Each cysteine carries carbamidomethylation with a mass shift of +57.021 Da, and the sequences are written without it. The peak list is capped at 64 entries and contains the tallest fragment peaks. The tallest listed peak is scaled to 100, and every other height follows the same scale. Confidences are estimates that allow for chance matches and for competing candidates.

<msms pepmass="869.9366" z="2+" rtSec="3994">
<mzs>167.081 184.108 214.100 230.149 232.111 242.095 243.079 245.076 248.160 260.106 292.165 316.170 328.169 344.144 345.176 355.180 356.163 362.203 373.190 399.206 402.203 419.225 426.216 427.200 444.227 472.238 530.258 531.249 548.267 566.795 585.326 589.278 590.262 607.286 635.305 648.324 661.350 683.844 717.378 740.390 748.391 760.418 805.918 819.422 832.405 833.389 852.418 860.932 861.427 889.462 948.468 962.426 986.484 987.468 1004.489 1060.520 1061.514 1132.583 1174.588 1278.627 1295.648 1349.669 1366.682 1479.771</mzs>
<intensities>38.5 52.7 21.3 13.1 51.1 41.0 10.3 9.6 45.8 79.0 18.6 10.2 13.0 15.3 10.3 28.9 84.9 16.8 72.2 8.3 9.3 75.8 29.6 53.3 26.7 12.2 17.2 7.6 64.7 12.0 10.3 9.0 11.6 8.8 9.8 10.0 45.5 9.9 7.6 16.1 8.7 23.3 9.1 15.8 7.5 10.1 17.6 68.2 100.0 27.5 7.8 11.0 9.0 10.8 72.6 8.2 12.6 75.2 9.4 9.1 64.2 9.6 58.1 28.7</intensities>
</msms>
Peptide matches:
1. QMLAYKDEVIEGNTK | 99%
Mods: none; Mass error: -1.2 ppm; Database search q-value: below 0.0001; Protein match: Dihydrolipoyl dehydrogenase (lpdA, Q5LXD1)
Fragment assignments:
y2-H2O: 230.149
a2: 232.111
b2-H2O: 242.095
b2-NH3: 243.079
int(DE): 245.076
y2: 248.160
b2: 260.106
int(YK): 292.165
int(MLA): 316.170
int(DEV): 344.144
y3-NH3: 345.176
b3-H2O: 355.180
b3-NH3: 356.163
y3: 362.203
b3: 373.190
y4: 419.225
b4-H2O: 426.216
b4-NH3: 427.200
b4: 444.227
int(KDEV): 472.238
y5-H2O: 530.258
y5: 548.267
y10++: 566.795
b5-H2O: 589.278
b5-NH3: 590.262
b5: 607.286
y11++: 648.324
y6: 661.350
y12++: 683.844
b6-H2O: 717.378
y13++: 740.390
y7: 760.418
b7-H2O: 832.405
b7-NH3: 833.389
precursor-H2O++: 860.932
precursor-NH3++: 861.427
y8: 889.462
b8-NH3: 962.426
y9-H2O: 986.484
y9-NH3: 987.468
y9: 1004.489
b9-H2O: 1060.520
y10: 1132.583
b10-NH3: 1174.588
y11-NH3: 1278.627
y11: 1295.648
y12-NH3: 1349.669
y12: 1366.682
y13: 1479.771

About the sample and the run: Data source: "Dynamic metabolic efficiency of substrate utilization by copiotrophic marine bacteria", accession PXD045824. The study's record names Alteromonas macleodii and Ruegeria pomeroyi DSS-3. Sample conditions: strain: DSS-3; material: cells; medium: acetate. Proteolysis was carried out with trypsin. Spectra were acquired on Orbitrap Fusion.